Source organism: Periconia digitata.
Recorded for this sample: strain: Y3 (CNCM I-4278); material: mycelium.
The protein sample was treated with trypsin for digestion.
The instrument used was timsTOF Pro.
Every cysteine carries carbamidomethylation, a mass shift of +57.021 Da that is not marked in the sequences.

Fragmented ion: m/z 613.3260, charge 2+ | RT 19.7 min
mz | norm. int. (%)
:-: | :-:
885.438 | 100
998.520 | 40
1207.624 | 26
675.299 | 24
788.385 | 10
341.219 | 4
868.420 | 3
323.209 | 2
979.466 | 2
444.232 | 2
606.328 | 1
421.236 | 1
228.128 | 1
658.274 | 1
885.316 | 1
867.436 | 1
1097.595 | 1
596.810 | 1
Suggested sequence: QVLPIANGEER (high)
Calculated monoisotopic mass: 1224.6463 Da; Matched intensity: 84%; Bond coverage: 5 of 10; Protein: Fumarylacetoacetase (PDIGIT_LOCUS1155, A0A9W4XPR8); Position in protein: 384-394; Species: Periconia digitata; Observed mass: 1224.637 Da; Residues whose order the peaks leave open: A6-R11
Ion assignments:
885.438	y8
998.520	y9
675.299	y6
788.385	y7
341.219	b3
868.420	y8-NH3
323.209	b3-H2O
421.236	b4-NH3
658.274	y6-NH3
867.436	y8-H2O
1097.595	y10